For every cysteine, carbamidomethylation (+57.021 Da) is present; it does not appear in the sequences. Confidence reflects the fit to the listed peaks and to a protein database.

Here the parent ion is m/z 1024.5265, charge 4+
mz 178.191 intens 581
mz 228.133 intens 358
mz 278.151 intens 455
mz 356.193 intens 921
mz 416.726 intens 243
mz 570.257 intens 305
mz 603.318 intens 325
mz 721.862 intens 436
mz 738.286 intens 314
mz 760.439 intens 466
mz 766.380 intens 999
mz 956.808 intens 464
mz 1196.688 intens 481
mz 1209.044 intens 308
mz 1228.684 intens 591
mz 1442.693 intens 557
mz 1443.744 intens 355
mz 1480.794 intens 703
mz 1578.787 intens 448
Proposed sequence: LNQIFEITIRPPPSPSGTITAAYGQPQNHSIPVYEMK
How sure: 60%
Other possibilities: something else, probability 40%
Peak labels: 228.133 b2, 278.151 y2, 356.193 b3, 570.257 y4, 721.862 y12(2+), 760.439 b13(2+), 766.380 y6, 1228.684 b10, 1442.693 y12

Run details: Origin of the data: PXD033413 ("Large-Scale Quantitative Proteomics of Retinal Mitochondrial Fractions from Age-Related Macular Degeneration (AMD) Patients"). Sample species: Homo sapiens. Experimental condition: material: retinal pigment epithelium, organelle-enriched fraction; clinical group: no AMD (Minnesota Grading System stage 1). Proteins were subjected to digestion with trypsin. Instrument used: Orbitrap Fusion Lumos.